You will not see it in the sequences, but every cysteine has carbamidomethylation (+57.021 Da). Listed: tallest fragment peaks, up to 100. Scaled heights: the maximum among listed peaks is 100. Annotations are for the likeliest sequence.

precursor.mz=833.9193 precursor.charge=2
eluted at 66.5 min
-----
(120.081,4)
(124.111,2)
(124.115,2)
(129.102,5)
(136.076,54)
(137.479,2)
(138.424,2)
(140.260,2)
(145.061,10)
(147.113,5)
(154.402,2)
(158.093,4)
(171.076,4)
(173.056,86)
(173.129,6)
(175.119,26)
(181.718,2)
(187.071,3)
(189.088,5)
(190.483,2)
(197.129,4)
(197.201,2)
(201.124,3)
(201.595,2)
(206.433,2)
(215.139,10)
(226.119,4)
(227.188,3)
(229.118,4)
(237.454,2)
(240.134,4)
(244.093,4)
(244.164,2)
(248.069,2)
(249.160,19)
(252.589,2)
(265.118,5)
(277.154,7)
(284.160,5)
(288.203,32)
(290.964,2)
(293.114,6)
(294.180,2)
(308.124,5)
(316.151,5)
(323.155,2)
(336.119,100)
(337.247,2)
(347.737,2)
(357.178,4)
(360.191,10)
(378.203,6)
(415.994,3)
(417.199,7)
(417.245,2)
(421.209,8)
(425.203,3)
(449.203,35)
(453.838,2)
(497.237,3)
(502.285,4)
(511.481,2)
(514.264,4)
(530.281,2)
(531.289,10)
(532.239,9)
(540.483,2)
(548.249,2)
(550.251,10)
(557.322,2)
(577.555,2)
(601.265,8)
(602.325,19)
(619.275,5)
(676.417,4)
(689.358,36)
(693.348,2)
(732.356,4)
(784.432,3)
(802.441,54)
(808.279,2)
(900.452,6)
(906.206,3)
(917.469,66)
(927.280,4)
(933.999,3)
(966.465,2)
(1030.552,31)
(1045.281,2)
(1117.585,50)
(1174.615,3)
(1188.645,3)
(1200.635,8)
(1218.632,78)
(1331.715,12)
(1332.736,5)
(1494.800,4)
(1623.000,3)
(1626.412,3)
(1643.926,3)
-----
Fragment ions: 136.076 [immonium Y], 145.061 [a1], 158.093 [y1-NH3], 171.076 [int TS-H2O], 173.056 [b1], 173.129 [int SL-CO], 175.119 [y1], 189.088 [int TS], 197.129 [int IT-H2O], 201.124 [int SL], 215.139 [int IT], 229.118 [int LD], 244.093 [int NE], 249.160 [int YI-CO], 277.154 [int YI], 288.203 [y2], 308.124 [a2], 316.151 [int SLD], 336.119 [b2], 357.178 [int NEL], 360.191 [int YIT-H2O], 378.203 [int YIT], 417.199 [int TSLD], 417.245 [y3], 421.209 [a3], 449.203 [b3], 514.264 [y4-NH3], 531.289 [y4], 532.239 [b4-H2O], 550.251 [b4], 602.325 [y5], 619.275 [b5-H2O], 689.358 [y6], 732.356 [b6-H2O], 784.432 [y7-H2O], 802.441 [y7], 917.469 [y8], 1030.552 [y9], 1117.585 [y10], 1218.632 [y11], 1331.715 [y12]
Putative peptide: [Carbamyl]-EYITSLDLSANELR, 99%
PTMs: carbamylation on the N-terminus; Elemental formula: C71H115N19O27; Error: +1.8 ppm; From protein: Leucine-rich repeat serine/threonine-protein kinase 2 (LRRK2, Q5S007); Species: Homo sapiens

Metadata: Source organism: Homo sapiens. Recorded for this sample: clinical group: histologically normal; time: adult; material: monocytes; extract: basic reversed-phase peptide fractionation; method: basic reversed-phase fractionation, LTQ Orbitrap Elite; fraction: 08. Protease for the digest: trypsin. Fragmentation | HCD.